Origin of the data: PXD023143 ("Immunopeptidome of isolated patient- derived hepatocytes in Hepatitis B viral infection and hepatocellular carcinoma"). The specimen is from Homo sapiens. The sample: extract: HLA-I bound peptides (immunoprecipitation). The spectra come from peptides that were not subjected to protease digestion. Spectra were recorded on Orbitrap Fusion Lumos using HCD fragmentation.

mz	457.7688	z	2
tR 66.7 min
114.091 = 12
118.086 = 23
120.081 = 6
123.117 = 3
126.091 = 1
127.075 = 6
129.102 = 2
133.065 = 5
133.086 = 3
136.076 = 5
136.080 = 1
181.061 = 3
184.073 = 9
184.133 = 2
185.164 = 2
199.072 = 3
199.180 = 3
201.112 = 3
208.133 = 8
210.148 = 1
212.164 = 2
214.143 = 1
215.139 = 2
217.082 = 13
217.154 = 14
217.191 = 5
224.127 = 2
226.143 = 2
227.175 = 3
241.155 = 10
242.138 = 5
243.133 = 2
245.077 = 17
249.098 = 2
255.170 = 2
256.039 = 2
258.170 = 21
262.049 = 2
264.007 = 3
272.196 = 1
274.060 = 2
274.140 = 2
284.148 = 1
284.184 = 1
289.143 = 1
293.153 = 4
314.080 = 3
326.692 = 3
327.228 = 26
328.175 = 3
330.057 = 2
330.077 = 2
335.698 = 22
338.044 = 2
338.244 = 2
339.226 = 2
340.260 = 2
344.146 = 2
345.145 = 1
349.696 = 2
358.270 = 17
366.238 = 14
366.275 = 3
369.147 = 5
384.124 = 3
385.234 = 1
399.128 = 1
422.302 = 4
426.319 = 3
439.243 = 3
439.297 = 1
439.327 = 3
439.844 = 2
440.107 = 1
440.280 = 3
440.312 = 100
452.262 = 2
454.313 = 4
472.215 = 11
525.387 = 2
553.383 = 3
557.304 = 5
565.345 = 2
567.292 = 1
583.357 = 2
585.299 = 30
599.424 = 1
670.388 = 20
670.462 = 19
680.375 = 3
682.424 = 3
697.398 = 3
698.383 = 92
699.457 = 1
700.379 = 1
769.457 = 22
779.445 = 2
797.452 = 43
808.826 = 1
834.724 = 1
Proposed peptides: {"DEARLLVV": "99%"}
Modified residues: none; Chemical formula: C40H71N11O13; Calculated monoisotopic mass: 913.5233 Da; Precursor error: -0.3 ppm; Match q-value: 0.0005; Observed mass: 913.523 Da
Peaks accounted for:
118.086,y1
217.154,y2
599.424,y5
670.462,y6
245.077,b2
472.215,b4
585.299,b5
293.153,b5++
698.383,b6
349.696,b6++
797.452,b7
567.292,b5-H2O
284.148,b5-H2O++
680.375,b6-H2O
779.445,b7-H2O
217.082,a2
557.304,a5
670.388,a6
769.457,a7
454.313,int ARLL